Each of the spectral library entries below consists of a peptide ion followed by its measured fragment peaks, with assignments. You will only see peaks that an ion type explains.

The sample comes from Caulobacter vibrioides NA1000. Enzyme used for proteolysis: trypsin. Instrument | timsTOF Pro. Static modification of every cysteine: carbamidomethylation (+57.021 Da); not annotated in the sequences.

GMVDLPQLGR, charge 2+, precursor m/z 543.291
peak_mz:288.138; rel:2; id:b3 | peak_mz:328.192; rel:1; id:y3-NH3 | peak_mz:342.213; rel:6; id:y6^2+ | peak_mz:345.222; rel:3; id:y3 | peak_mz:375.171; rel:1; id:a4
peak_mz:385.153; rel:1; id:b4-H2O | peak_mz:403.167; rel:5; id:b4 | peak_mz:440.248; rel:2; id:y8-H2O^2+ | peak_mz:473.282; rel:3; id:y4 | peak_mz:488.255; rel:3; id:a5
peak_mz:516.255; rel:6; id:b5 | peak_mz:553.313; rel:7; id:y5-NH3 | peak_mz:570.337; rel:100; id:y5 | peak_mz:666.395; rel:1; id:y6-NH3 | peak_mz:683.419; rel:22; id:y6
peak_mz:780.424; rel:5; id:y7-H2O | peak_mz:798.448; rel:37; id:y7 | peak_mz:897.516; rel:15; id:y8 | peak_mz:1028.560; rel:1; id:y9
Estimated confidence: firm, 99%

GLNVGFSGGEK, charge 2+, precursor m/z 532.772
peak_mz:267.144; rel:1; id:b3-H2O | peak_mz:285.155; rel:10; id:b3 | peak_mz:333.174; rel:4; id:y3 | peak_mz:356.228; rel:4; id:a4 | peak_mz:384.228; rel:2; id:b4
peak_mz:390.199; rel:8; id:y4 | peak_mz:459.218; rel:1; id:y5-H2O | peak_mz:477.230; rel:18; id:y5 | peak_mz:523.767; rel:4; id:precursor-H2O^2+ | peak_mz:606.287; rel:1; id:y6-H2O
peak_mz:624.298; rel:17; id:y6 | peak_mz:663.307; rel:3; id:y7-H2O | peak_mz:681.320; rel:100; id:y7 | peak_mz:762.379; rel:1; id:y8-H2O | peak_mz:780.388; rel:22; id:y8
peak_mz:877.407; rel:8; id:y9-NH3 | peak_mz:894.432; rel:20; id:y9
Estimated confidence: firm, 99%